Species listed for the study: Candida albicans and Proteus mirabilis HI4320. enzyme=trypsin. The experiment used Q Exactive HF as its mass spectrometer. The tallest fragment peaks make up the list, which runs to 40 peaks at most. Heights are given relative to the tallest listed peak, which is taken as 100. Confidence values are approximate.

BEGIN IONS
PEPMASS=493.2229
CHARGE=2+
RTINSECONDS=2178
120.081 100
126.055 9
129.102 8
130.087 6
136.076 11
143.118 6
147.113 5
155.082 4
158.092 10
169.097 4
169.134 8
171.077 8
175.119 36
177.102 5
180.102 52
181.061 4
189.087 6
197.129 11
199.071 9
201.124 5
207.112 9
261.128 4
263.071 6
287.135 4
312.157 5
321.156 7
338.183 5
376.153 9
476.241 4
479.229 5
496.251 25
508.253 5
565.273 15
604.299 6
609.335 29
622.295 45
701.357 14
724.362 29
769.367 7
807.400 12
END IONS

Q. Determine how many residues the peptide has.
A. It contains 9 residues.

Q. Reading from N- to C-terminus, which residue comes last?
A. R, that is, arginine.

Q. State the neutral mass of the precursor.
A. 984.431 Da, found by subtracting 1.00728 from the m/z and multiplying the difference by 2.

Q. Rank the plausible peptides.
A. ESFGGGFER, 99%

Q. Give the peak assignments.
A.
120.081  immonium F
158.092  y1-NH3
175.119  y1
189.087  a2
199.071  b2-H2O
287.135  y2-NH3
508.253  y4
565.273  y5
622.295  y6
769.367  y7
Apparently also in the isolation window: LM[+15.9949]DLGTYR (2+, m/z 492.74): b2 261.128, y2 338.183, b3 376.153, y4 496.251, y5 609.335, y6 724.362